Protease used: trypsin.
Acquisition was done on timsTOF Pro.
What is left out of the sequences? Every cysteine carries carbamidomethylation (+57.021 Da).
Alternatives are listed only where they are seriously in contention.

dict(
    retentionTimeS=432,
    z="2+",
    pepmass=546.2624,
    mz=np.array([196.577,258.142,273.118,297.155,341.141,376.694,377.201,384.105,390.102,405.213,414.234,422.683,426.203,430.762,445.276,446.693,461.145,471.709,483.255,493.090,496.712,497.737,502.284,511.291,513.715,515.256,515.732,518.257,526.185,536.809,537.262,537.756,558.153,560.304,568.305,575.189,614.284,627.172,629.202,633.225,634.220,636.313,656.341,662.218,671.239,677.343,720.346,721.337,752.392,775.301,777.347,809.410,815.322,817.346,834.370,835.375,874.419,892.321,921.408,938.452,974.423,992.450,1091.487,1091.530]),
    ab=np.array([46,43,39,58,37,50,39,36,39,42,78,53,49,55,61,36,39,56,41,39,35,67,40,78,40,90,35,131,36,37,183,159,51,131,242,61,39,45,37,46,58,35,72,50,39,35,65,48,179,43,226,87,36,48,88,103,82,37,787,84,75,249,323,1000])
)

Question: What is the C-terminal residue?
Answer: Lysine, K.

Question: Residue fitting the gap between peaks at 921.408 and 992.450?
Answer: The residue matching the gap of 71.042 is alanine (A), residue mass 71.037.

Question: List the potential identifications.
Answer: VASGGCDNALK
Assignment confidence: 0.99

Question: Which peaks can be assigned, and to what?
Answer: 445.28 y4, 560.30 y5, 720.35 y6, 777.35 y7, 834.37 y8, 921.41 y9, 992.45 y10, 258.14 b3, 817.35 y8-NH3, 974.42 y10-H2O, 297.16 b4-H2O, 537.26 p-H2O++, 537.76 p-NH3++, 273.12 internal ASGG, 461.15 internal CDNA

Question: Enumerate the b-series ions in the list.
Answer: b3.